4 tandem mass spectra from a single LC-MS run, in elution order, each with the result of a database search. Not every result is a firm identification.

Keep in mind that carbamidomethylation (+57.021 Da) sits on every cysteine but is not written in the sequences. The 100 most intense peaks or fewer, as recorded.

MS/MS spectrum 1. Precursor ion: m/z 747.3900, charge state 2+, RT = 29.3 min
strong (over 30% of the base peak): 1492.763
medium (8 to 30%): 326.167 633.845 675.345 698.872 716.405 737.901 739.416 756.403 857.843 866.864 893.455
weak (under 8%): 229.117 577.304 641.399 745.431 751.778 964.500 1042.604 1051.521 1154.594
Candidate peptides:
#1 VEITSAHYAAIYR - 90%
Monoisotopic mass: 1492.7674 Da | Mass error: -1.3 ppm | Bond coverage: 5 of 12 | Source protein: Alpha-1,2-mannosidase (CCNA_00610, A0A0H3C5V0) | Protein's organism: Caulobacter vibrioides
Labelled peaks:
b2: 229.117
y6: 756.403
y7: 893.455
y8: 964.500
y9: 1051.521

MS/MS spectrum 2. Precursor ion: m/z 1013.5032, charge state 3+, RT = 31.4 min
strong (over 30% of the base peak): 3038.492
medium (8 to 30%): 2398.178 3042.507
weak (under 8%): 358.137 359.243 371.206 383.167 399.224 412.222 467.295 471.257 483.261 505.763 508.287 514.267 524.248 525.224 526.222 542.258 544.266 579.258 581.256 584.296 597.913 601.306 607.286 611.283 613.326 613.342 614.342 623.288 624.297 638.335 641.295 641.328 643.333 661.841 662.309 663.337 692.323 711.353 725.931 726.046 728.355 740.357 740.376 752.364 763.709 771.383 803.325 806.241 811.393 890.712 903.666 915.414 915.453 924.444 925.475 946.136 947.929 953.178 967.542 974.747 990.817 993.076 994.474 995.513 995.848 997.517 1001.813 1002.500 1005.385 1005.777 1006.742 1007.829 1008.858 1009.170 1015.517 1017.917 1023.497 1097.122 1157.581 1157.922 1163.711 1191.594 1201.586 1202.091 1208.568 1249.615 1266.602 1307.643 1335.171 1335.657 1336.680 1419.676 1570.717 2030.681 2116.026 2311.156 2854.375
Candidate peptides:
#1 AIGQGDVSPVAGASAAVHGAPTDRTDEAYVR - 60%
#2 another sequence or form - 40%
Labelled peaks:
y4: 508.287
a6: 514.267
b6-H2O: 524.248
b6-NH3: 525.224
b6: 542.258
b7-NH3: 624.297
b7: 641.328
b8: 728.355
y6: 752.364
b11: 995.513
precursor-NH3(3+): 1007.829
b23(2+): 1015.517
b26(2+): 1201.586
b26(2+) M+1: 1202.091
y10-NH3: 1208.568
y27(2+): 1335.171
b16-NH3: 1335.657
y14-NH3: 1570.717
y23: 2311.156
y24: 2398.178
y29: 2854.375
precursor: 3038.492

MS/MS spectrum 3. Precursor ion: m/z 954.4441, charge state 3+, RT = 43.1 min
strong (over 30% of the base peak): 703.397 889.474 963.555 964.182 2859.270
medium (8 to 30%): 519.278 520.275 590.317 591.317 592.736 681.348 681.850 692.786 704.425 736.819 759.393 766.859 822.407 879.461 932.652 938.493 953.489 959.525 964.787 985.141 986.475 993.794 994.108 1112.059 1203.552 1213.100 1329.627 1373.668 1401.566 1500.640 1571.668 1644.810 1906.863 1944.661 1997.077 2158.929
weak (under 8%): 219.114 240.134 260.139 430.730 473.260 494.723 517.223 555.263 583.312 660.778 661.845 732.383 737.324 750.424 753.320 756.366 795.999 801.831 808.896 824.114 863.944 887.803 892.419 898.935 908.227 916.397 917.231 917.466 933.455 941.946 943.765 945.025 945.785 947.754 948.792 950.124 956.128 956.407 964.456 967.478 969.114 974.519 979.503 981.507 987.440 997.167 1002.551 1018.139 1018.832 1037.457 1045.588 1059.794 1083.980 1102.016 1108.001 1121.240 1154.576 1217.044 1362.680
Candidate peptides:
#1 AFSAMKEDTSM[Oxidation]EGVAGCALWLASDLGK - 45%
#2 AFSAM[Oxidation]KEDTSMEGVAGCALWLASDLGK - 40%
Positional isomers that this scan does not fully resolve.
Source protein: Enoyl-[acyl-carrier-protein] reductase [NADH] (fabI, A0A0H3CEH0) | Protein's organism: Caulobacter vibrioides
Labelled peaks (first sequence):
b2: 219.114
y5(2+): 260.139
y5: 519.278
y6: 590.317
y13(2+): 681.348
y13(2+) M+1: 681.850
b13-NH3(2+): 692.786
y7: 703.397
y15(2+): 759.393
y8: 889.474
y9: 1002.551
b13: 1401.566
b14: 1500.640
b15: 1571.668
b20: 2158.929

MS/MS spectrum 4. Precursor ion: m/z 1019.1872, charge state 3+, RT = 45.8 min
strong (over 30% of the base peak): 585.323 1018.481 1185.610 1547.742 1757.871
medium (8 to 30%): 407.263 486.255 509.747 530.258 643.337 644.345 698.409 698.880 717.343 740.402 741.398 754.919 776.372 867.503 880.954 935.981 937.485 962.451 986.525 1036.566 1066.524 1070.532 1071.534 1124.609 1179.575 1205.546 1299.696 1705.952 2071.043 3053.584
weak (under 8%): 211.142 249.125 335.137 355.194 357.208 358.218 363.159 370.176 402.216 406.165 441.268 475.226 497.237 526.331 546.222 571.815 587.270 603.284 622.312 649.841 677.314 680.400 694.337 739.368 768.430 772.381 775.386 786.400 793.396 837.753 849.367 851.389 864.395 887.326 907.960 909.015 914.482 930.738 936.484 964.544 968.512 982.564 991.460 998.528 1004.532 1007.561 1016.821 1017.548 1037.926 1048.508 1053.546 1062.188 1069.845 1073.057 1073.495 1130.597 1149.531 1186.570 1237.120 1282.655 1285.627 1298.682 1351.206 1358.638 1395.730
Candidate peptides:
#1 VSAVEVLSEAAELPLPVFGEPDYPEEIR - 90%
Monoisotopic mass: 3054.5437 Da | Mass error: -1.3 ppm | Bond coverage: 12 of 27 | Source protein: Aspartate--tRNA(Asp/Asn) ligase (aspS, Q9A734) | Protein's organism: Caulobacter vibrioides
Labelled peaks:
b4: 357.208
int. PLPV: 407.263
int. VEVL: 441.268
b5: 486.255
y8(2+): 509.747
int. PVFGE: 530.258
b6: 585.323
y5: 643.337
b7-H2O: 680.400
b7: 698.409
b9: 914.482
y16(2+): 935.981
y16(2+) M+1: 936.484
y21(2+): 1179.575
b12: 1185.610
b13: 1298.682
b14: 1395.730
y13: 1547.742
y15: 1757.871
y18: 2071.043

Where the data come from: The material is from Caulobacter vibrioides NA1000. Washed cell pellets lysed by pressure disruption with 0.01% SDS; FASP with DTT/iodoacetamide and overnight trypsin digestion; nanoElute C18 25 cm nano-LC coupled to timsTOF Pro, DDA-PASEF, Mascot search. The sample: strain: NA1000; material: whole cells. Proteolysis was carried out with trypsin. Which instrument? timsTOF Pro.